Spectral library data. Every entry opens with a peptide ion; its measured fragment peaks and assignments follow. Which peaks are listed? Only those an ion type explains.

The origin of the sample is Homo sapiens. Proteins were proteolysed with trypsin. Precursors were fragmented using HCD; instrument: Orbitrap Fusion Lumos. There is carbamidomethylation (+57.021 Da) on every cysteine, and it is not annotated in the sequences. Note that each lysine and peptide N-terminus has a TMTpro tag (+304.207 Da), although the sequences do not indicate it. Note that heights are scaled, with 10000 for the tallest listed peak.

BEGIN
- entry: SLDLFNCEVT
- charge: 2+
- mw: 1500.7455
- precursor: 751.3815
ProductMz|rel_int|label
733.442|10000|b4
620.358|6357|b3
880.510|5254|b5
120.081|3691|imm(F)
994.552|2708|b6
290.080|1270|CE internal
262.119|1014|FN internal
275.081|806|NC internal
852.515|784|a5
404.123|767|NCE internal
505.331|620|b2
1283.625|605|b8
392.247|597|b1
705.447|476|a4
201.123|456|y2-H2O
389.149|436|CEV internal
219.134|421|y2
262.086|406|CE-CO internal
966.557|355|a6
1154.581|286|b7
1126.587|281|a7
1266.600|226|b8-NH3
862.500|210|b5-H2O
715.433|203|b4-H2O
120.066|195|y1
305.214|175|intact tag
422.150|171|FNC internal
229.118|150|LD internal
375.203|148|LFN internal
1255.627|145|a8
END
Est. probability: 99%